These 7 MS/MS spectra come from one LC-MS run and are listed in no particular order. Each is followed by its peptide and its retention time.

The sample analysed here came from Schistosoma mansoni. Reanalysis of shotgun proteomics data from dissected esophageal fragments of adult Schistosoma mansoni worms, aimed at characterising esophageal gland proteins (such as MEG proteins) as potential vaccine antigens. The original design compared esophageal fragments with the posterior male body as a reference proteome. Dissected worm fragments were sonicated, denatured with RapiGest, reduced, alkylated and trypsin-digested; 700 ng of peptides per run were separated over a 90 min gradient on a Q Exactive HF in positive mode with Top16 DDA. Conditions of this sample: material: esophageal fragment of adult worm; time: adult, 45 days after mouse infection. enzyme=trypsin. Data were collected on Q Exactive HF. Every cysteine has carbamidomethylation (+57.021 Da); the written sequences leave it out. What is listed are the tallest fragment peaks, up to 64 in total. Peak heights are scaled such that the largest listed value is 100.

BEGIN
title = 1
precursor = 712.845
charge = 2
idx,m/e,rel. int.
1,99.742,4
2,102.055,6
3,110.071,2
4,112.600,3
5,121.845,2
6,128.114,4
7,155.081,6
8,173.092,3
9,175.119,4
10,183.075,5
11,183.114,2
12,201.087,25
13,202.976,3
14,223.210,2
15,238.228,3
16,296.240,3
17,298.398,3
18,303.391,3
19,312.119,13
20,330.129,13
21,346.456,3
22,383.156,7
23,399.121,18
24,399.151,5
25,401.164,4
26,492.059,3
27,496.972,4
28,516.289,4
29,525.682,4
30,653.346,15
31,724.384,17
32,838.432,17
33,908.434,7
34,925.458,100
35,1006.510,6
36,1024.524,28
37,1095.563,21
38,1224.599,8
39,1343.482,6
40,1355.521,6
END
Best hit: EAEAVSNAHQNVR [99%]
Matched peaks:
925.46 y8
1024.52 y9
201.09 b2
1095.56 y10
724.38 y6
838.43 y7
653.35 y5
312.12 b3-H2O
330.13 b3
1224.60 y11
908.43 y8-NH3
383.16 b4-H2O
1006.51 y9-H2O
102.06 a1
183.08 b2-H2O
516.29 y4
401.16 b4
175.12 y1
173.09 a2
110.07 imm(H)
tR = 18.1 min

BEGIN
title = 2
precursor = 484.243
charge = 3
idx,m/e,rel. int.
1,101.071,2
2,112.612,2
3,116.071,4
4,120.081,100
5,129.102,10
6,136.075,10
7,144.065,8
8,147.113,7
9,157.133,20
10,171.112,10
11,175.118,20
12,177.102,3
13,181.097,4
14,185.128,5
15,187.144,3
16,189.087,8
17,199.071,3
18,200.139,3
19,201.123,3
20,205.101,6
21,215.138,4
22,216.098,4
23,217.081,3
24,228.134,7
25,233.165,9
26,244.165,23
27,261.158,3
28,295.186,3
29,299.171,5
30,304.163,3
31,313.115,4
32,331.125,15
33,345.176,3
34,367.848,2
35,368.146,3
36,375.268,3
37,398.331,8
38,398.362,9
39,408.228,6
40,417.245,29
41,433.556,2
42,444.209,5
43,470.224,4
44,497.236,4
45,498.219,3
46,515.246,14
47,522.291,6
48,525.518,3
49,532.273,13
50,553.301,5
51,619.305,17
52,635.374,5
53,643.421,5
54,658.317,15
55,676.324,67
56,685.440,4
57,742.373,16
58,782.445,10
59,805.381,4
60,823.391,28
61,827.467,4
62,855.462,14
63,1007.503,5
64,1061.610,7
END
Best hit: DTNLALFGSDIER [99%]
Matched peaks:
120.08 imm(F)
676.32 y6
417.25 y3
823.39 y7
175.12 y1
157.13 internal LA-CO
619.31 y5
331.13 b3
658.32 y6-H2O
515.25 b5
532.27 y4
233.17 internal LF-CO
189.09 a2
228.13 internal NL
444.21 b4
185.13 internal LA
1007.50 y9
299.17 internal NLA
805.38 y7-H2O
216.10 internal TN
313.12 b3-H2O
497.24 b5-H2O
261.16 internal LF
200.14 internal NL-CO
199.07 b2-H2O
304.16 y2
217.08 b2
498.22 b5-NH3
tR = 64.2 min

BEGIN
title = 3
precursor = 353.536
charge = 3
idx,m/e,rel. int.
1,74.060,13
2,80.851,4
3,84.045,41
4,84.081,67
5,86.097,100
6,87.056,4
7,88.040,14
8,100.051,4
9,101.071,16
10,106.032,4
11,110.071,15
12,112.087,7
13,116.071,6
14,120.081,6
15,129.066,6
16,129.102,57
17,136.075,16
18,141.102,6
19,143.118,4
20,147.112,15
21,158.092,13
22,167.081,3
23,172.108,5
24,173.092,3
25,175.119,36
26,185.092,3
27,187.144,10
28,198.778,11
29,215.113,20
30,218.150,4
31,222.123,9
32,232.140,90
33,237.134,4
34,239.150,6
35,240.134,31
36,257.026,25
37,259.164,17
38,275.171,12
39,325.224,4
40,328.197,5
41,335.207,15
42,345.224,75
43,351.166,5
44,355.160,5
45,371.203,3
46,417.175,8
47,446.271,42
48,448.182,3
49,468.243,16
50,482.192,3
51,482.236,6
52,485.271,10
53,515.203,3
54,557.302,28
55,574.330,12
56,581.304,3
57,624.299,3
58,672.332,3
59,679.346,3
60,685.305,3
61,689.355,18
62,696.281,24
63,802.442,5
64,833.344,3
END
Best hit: QKIDQTIGR [99%]
Matched peaks:
86.10 imm(L/I)
232.14 y2
345.22 y3
84.08 imm(K-NH3)
446.27 y4
84.05 imm(Q-NH3)
175.12 y1
240.13 b2-NH3
557.30 y5-NH3
215.11 y2-NH3
689.36 y6
101.07 a1
468.24 b4-NH3
88.04 imm(D)
158.09 y1-NH3
74.06 imm(T)
574.33 y5
485.27 b4
112.09 imm(R-NH3)
239.15 b2-H2O
120.08 b2-H2O++
802.44 y7
328.20 y3-NH3
672.33 y6-NH3
tR = 22.7 min

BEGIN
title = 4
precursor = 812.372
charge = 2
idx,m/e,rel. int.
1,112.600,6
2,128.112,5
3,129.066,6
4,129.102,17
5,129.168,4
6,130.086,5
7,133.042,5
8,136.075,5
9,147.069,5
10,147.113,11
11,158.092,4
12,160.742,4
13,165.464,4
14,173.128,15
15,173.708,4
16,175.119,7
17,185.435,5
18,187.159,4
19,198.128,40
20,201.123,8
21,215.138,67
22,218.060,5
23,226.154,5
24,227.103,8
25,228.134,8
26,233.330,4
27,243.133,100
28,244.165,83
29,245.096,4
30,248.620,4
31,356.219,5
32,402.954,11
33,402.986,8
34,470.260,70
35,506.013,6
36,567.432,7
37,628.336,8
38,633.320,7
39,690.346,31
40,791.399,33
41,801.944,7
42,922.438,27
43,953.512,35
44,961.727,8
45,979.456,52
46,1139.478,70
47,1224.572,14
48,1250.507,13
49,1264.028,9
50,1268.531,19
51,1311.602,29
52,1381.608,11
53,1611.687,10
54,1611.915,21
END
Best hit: LELECGMTGYPEPK [99%]
Matched peaks:
243.13 b2
244.17 y2
470.26 y4
1139.48 y10
215.14 a2
979.46 y9
791.40 y7
690.35 y6
922.44 y8
1268.53 y11
129.10 y1-H2O
1250.51 y11-H2O
1381.61 y12
147.11 y1
227.10 internal PE
633.32 y5
133.04 imm(C(cam))
226.15 y2-H2O
130.09 y1-NH3
356.22 b3
136.08 imm(Y)
218.06 internal CG
tR = 50.6 min

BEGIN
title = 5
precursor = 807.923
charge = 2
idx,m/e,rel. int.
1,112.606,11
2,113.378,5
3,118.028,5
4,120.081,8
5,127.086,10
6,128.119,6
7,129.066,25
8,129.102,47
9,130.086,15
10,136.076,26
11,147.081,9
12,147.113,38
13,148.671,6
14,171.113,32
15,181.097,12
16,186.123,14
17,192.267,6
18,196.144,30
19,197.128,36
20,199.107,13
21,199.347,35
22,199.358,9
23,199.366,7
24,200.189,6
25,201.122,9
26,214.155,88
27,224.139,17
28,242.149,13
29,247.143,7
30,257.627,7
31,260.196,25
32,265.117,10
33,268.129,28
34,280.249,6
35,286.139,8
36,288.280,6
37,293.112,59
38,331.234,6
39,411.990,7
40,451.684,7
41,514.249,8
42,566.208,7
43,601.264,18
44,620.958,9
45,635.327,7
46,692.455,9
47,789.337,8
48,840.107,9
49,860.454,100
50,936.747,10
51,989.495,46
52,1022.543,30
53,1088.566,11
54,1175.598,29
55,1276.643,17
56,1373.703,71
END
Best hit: QIPTSVEPTCELIK [99%]
Matched peaks:
860.45 y7
214.16 a2
1373.70 y12
129.10 y1-H2O
989.50 y8
147.11 y1
171.11 internal PT-CO
1175.60 y10
268.13 internal PTS-H2O
260.20 y2
601.26 internal PTCEL
1276.64 y11
224.14 b2-H2O
130.09 y1-NH3
242.15 b2
199.11 internal PT
181.10 internal PT-H2O
1088.57 y9
286.14 internal PTS
514.25 internal PTSVE
tR = 51.1 min

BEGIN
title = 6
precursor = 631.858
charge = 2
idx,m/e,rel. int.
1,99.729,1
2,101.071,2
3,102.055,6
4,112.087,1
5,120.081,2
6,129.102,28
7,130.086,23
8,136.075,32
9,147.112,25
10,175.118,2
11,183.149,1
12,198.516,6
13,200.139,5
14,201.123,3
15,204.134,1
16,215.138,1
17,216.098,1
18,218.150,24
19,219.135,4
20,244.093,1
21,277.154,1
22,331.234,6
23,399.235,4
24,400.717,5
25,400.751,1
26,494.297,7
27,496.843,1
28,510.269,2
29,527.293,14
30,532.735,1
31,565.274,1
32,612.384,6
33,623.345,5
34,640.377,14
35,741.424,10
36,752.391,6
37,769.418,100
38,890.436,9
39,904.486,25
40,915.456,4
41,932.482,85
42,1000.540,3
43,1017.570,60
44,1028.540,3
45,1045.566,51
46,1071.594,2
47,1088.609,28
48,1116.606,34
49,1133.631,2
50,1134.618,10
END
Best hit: RLEQIEYLAK [99%]
Matched peaks:
769.42 b6
932.48 b7
1017.57 a8
1045.57 b8
1116.61 b9
136.08 imm(Y)
129.10 y1-H2O
1088.61 a9
147.11 y1
904.49 a7
218.15 y2
130.09 y1-NH3
640.38 b5
527.29 b4
741.42 a6
494.30 y4
612.38 a5
752.39 b6-NH3
102.06 imm(E)
331.23 y3
623.35 y5
200.14 y2-H2O
399.24 b3
915.46 b7-NH3
201.12 y2-NH3
1028.54 b8-NH3
510.27 b4-NH3
101.07 imm(Q)
277.15 internal YL
112.09 imm(R-NH3)
tR = 41.0 min

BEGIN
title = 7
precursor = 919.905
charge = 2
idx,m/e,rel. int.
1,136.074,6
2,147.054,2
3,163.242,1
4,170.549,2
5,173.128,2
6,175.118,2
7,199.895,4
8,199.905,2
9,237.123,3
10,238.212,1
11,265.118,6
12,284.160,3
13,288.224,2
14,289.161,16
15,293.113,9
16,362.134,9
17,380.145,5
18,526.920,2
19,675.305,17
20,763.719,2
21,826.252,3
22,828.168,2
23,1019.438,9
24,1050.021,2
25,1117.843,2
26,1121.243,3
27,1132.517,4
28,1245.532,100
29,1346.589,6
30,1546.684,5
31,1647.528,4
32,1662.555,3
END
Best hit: YESLTPETNEPSSDNR [99%]
Matched peaks:
1245.53 y11
675.31 y6
289.16 y2
1019.44 y9
293.11 b2
362.13 b3-H2O
136.07 imm(Y)
265.12 a2
1346.59 y12
1546.68 y14
380.15 b3
175.12 y1
tR = 35.4 min